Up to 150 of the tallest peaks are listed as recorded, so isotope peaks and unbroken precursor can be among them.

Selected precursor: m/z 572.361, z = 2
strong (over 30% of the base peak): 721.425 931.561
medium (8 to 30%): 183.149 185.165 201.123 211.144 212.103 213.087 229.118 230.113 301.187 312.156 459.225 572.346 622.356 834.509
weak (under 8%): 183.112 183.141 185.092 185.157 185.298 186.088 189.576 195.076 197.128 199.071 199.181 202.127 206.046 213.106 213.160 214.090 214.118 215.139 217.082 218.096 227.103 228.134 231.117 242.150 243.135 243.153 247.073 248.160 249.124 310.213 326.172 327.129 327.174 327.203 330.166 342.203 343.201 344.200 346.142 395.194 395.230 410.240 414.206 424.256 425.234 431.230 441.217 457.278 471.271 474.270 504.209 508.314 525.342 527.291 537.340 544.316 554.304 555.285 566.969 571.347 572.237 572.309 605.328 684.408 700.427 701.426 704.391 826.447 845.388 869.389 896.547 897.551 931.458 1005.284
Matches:
1. VLPIVNIFTK: almost certain
Formula: C56H94N12O13
Theoretical neutral mass: 1142.7063 Da
Cleavages seen: 7 of 9
Peak annotations:
ion	m/z
int(LP-CO)	183.149
a2	185.165
int(LP)	211.144
b2	213.160
int(VN)	214.118
int(NI)	228.134
y2	248.160
int(FT)	249.124
b3	310.213
int(IVN)	327.203
y3	395.230
int(PIVN)	424.256
y8-H2O^2	457.278
int(VNIF)	474.270
y4	508.314
int(PIVNI)	537.340
y5-NH3	605.328
y5	622.356
int(PIVNIF)	684.408
y6-NH3	704.391
y6	721.425
y7	834.509
y8	931.561

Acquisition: The sample comes from Saccharomyces cerevisiae. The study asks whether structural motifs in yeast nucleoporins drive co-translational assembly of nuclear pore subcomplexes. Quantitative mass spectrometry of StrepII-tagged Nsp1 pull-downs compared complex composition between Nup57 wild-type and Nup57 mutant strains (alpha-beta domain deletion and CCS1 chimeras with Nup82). The sample: material: affinity pull-down eluate. Protease used: trypsin. The spectra were recorded on Orbitrap Fusion Lumos. Note that fragments of known charge are reported as if singly charged.